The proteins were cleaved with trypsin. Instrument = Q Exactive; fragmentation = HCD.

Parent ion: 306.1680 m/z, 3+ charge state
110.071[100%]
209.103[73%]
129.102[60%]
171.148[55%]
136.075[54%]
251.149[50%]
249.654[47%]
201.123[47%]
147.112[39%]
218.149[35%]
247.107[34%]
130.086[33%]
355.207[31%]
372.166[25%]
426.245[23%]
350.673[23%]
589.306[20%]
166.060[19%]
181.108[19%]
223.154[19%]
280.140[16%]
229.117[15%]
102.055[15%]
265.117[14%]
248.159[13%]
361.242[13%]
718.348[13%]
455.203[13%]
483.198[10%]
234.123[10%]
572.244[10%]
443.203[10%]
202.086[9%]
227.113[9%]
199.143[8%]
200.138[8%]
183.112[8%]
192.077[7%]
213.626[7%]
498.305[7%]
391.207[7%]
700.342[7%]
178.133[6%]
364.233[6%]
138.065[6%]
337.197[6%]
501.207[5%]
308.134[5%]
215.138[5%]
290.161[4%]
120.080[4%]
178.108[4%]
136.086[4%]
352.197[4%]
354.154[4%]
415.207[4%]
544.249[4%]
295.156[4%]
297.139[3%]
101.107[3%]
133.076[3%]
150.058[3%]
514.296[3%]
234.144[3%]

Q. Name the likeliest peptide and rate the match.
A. VVEYAHAK
Estimated confidence: high

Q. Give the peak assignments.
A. y1 = 147.11, y2 = 218.15, y3 = 355.21, y3^2 = 178.11, y4 = 426.25, y4^2 = 213.63, y5 = 589.31, y5^2 = 295.16, y6 = 718.35, b2 = 199.14, y1-H2O = 129.10, y1-NH3 = 130.09, y2-H2O = 200.14, y2-NH3 = 201.12, y3-H2O = 337.20, y6-H2O = 700.34, y6-H2O^2 = 350.67, a2 = 171.15, internal-AH-CO = 181.11, internal-AH = 209.10, internal-VE = 229.12, internal-AHA = 280.14, internal-YAH = 372.17, internal-YAHA = 443.20, internal-EYAH = 501.21, imm. K = 101.11, imm. E = 102.06, imm. H = 110.07, imm. Y = 136.08